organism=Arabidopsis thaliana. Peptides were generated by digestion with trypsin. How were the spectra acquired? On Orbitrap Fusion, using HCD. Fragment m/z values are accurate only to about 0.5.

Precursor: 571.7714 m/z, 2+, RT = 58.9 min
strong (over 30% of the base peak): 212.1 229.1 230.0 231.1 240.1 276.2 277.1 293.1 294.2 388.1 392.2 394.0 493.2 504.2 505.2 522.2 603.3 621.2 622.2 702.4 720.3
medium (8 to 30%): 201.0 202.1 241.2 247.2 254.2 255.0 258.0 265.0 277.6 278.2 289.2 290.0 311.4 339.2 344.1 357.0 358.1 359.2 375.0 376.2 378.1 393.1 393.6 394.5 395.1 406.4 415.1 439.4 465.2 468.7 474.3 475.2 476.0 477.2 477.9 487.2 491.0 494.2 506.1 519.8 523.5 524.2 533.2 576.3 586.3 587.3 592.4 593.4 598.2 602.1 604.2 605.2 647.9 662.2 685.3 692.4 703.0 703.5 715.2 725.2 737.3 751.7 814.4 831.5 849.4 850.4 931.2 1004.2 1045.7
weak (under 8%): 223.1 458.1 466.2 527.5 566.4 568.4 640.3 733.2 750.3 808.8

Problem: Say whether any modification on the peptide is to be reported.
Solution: Modifications to report: none.

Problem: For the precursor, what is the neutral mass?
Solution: M = (m/z − 1.00728) × 2 = 1141.528 Da.

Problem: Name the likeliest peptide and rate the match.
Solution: QTYEVVEQF
How sure: 98%

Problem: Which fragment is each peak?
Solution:
* 212.1 = b2-18
* 276.2 = y2-18
* 294.2 = y2
* 376.2 = b3-17
* 393.1 = b3
* 504.2 = b4-18
* 505.2 = b4-17 or y4-17
* 522.2 = y4
* 621.2 = y5
* 622.2 = y5 M+1
* 720.3 = b6
* 733.2 = y6-17
* 750.3 = y6